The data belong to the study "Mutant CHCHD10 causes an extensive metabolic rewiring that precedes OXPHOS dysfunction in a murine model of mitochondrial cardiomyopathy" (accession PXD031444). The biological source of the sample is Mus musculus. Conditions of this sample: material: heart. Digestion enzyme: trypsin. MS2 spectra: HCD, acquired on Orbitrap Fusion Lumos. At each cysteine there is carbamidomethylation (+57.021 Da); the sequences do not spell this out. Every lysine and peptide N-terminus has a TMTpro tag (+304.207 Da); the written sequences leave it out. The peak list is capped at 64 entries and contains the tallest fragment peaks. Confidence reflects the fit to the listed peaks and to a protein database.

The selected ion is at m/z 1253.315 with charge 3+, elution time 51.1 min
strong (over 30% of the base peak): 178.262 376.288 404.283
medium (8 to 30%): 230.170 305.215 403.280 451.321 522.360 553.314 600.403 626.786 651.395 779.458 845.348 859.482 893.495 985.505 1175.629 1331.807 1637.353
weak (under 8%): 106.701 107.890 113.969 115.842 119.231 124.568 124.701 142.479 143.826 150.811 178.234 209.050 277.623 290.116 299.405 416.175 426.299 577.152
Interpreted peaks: 451.321 is y(1)+ +K; 522.360 is y(2)+ +A; 651.395 is y(3)+ +E; 779.458 is y(4)+ +Q; 893.495 is y(5)+ +N; 404.283 is b(1)+ +V; 600.403 is b(3)+ +PV; 859.482 is b(6)+ +SGD; 1175.629 is b(16)++; 376.288 is a(1)+; 305.215 is whole tag
Top candidate: VPVSGDVKEETEEENVEQEENQEAK (confidence 90%)
Molecular formula: C140[13C]21H260N34[15N]6O61 | Theoretical neutral mass: 3756.8999 Da | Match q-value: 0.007 | Organism: Mus musculus | Observed mass: 3756.923 Da | Stretches of unproven order: P2-V3, S4-D6, V7-V16, E17-E20